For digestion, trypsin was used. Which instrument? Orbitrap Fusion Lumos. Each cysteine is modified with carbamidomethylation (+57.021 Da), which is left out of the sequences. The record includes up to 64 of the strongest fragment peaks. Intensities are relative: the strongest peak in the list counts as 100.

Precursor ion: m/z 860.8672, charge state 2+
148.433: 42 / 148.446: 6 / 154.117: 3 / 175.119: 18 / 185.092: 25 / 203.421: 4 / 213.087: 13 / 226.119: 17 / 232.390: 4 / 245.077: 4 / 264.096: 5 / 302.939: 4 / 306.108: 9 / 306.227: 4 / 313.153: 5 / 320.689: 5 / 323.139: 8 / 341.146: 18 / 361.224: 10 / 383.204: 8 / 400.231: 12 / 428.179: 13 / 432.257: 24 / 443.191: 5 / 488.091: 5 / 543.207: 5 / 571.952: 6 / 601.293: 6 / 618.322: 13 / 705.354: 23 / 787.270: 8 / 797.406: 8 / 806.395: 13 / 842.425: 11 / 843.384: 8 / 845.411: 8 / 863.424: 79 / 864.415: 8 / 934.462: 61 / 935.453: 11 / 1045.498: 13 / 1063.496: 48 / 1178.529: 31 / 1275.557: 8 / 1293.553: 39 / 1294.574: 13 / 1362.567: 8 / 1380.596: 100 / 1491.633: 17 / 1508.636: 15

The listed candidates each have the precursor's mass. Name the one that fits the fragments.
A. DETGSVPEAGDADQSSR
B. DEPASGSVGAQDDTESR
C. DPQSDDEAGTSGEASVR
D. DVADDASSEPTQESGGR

Answer: C
b and y ions with a match: 2 for A, 2 for B, 18 for C and 1 for D.

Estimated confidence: near certain
Annotation:
m/z 175.119: y1
m/z 361.224: y3
m/z 432.257: y4
m/z 618.322: y6
m/z 705.354: y7
m/z 806.395: y8
m/z 863.424: y9
m/z 934.462: y10
m/z 1063.496: y11
m/z 1178.529: y12
m/z 1293.553: y13
m/z 1380.596: y14
m/z 1508.636: y15
m/z 213.087: b2
m/z 341.146: b3
m/z 428.179: b4
m/z 543.207: b5
m/z 787.270: b7
m/z 601.293: y6-NH3
m/z 845.411: y9-H2O
m/z 1045.498: y11-H2O
m/z 1275.557: y13-H2O
m/z 1362.567: y14-H2O
m/z 1491.633: y15-NH3
m/z 323.139: b3-H2O
m/z 185.092: a2
m/z 313.153: a3
m/z 226.119: int. PQ
m/z 245.077: int. DE